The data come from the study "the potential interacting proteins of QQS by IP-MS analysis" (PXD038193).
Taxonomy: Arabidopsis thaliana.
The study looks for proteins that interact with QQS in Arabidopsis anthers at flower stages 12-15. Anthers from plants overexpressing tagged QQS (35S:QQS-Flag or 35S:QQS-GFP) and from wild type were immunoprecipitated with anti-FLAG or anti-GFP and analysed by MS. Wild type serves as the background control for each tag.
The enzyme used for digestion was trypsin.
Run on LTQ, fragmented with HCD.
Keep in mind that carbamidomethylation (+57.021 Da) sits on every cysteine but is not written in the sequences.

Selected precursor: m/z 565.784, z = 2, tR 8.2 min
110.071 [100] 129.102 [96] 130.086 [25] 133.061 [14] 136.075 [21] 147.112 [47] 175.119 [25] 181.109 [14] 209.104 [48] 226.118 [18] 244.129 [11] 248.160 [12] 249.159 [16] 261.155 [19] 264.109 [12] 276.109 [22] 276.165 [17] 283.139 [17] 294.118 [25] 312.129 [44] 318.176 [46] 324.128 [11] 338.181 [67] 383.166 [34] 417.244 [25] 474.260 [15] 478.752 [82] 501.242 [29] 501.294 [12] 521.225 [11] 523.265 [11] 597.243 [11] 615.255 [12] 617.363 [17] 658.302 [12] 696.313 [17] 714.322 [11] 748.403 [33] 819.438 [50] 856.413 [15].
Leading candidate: SSHAMTVVGNK
Conf.: very high, 99%
Theoretical neutral mass: 1129.5550 Da
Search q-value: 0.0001
Measured neutral mass: 1129.553 Da
What each peak is:
| m/z | ion |
|---|---|
| 110.071 | imm(H) |
| 129.102 | y1-H2O |
| 130.086 | y1-NH3 |
| 147.112 | y1 |
| 181.109 | internal HA-CO |
| 209.104 | internal HA |
| 244.129 | y2-NH3 |
| 261.155 | y2 |
| 294.118 | b3-H2O |
| 312.129 | b3 |
| 318.176 | y3 |
| 383.166 | b4 |
| 417.244 | y4 |
| 478.752 | y9^2 |
| 597.243 | b6-H2O |
| 615.255 | b6 |
| 617.363 | y6 |
| 696.313 | b7-H2O |
| 714.322 | b7 |
| 748.403 | y7 |
| 819.438 | y8 |